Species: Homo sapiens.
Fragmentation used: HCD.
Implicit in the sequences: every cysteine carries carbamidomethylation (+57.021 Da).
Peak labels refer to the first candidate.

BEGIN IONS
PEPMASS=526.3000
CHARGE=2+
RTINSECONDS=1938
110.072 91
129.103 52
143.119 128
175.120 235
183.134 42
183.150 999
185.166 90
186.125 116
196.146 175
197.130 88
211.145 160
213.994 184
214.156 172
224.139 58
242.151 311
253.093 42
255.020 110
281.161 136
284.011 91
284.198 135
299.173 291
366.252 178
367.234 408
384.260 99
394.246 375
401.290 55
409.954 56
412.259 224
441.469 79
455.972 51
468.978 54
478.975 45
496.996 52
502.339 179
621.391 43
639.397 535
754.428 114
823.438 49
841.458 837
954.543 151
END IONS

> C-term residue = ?
Arginine, written R.

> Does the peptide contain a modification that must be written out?
Negative.

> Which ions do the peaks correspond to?
y(1) +R 175.120 | y(3) +LL 401.290 | y(4) +T 502.339 | y(5) +H 639.397 | y(6) +D 754.428 | y(7) +S 841.458 | y(8) +I 954.543 | b(2) +PI 211.145 | y(3)-NH3 384.260 | y(5)-H2O 621.391 | a(2) 183.150 | DH internal 253.093 | imm(H) 110.072

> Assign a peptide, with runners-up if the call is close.
1. PISDHTLLR 99%

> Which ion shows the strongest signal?
The ion a(2) gives the peak at m/z 183.150; it corresponds to the first 2 residues (PI), charge 1+, minus CO.